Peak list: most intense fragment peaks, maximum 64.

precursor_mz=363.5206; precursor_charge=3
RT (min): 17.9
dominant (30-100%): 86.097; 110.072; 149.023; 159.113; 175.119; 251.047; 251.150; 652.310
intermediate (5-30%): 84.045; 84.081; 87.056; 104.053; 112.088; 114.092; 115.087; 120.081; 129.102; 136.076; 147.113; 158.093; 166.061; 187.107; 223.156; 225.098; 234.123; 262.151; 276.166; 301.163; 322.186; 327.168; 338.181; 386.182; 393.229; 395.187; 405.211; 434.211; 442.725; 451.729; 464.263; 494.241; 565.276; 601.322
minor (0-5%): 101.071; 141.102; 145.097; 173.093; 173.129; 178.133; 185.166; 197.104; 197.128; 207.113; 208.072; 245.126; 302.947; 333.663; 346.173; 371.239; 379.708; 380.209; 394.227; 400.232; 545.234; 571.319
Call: SVLHSAMTSR
Assignment confidence: very high
Elemental formula: C44H77N15O15S | Calculated mass: 1087.5444 Da | Mass error: -4.1 ppm | Explained intensity: 62% | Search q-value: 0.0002 | Protein match: EF-hand domain-containing protein (FRAAL2455, Q0RMZ2) | Organism: Frankia alni | Neutral mass: 1087.540 Da
Labelled peaks: immonium L/I = 86.097; immonium M = 104.053; immonium H = 110.072; immonium R-NH3 = 112.088; y1-NH3 = 158.093; a2 = 159.113; y1 = 175.119; b2 = 187.107; internal HS-CO = 197.104; internal LH-CO = 223.156; internal HS = 225.098; y2-NH3 = 245.126; internal LH = 251.150; y2 = 262.151; internal LHS = 338.181; y3-NH3 = 346.173; y7-H2O 2+ = 386.182; y7 2+ = 395.187; y8-H2O 2+ = 442.725; y8 2+ = 451.729; y4 = 494.241; y5 = 565.276; y6 = 652.310

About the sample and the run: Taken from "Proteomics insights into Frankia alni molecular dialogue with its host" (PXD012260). Sample origin: Frankia alni ACN14a. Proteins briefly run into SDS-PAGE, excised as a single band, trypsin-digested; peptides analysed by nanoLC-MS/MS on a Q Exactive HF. Experimental condition: strain: ACN14a. Proteins were cut into peptides with trypsin.